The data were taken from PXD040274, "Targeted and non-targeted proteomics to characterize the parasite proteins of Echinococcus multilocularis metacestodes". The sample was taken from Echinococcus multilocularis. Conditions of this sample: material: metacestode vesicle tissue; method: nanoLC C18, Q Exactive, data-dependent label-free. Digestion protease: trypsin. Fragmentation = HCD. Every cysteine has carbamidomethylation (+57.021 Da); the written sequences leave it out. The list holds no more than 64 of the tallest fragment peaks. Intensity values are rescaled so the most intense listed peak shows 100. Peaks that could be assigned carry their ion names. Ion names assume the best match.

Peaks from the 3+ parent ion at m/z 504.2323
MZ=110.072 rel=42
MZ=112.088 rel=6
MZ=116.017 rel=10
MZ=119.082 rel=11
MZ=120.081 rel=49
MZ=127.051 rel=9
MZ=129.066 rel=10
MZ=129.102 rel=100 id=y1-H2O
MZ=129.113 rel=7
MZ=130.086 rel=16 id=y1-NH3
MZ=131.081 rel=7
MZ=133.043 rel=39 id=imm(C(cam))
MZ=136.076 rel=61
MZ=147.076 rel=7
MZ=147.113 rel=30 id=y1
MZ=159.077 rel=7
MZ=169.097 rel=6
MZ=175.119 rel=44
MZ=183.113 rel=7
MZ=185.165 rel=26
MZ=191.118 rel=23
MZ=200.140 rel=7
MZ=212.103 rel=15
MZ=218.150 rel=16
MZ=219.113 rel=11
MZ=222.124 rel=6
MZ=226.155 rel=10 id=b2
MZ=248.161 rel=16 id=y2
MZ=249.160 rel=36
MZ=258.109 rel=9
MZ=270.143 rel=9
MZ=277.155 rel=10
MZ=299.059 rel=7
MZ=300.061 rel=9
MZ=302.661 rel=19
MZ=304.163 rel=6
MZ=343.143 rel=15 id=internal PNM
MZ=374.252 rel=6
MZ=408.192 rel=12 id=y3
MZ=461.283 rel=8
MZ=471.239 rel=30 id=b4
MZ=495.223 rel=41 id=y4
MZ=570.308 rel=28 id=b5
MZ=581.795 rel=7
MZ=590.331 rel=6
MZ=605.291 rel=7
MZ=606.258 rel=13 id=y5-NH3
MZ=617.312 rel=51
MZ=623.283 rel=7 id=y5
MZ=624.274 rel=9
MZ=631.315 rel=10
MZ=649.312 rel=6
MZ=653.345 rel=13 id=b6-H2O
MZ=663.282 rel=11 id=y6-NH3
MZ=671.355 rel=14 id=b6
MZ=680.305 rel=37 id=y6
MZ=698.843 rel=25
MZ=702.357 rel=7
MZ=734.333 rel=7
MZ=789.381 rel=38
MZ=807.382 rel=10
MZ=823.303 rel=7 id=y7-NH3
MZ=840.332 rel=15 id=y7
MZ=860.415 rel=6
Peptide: KPNMVTCGQSCTK 99%
Calculated mass: 1509.6738 Da | Mass error: +0.8 ppm | Explained intensity: 40% | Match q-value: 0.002 | Specificity: one end was not made by the enzyme | Residues the ladder does not order: K1-P2, N3-M4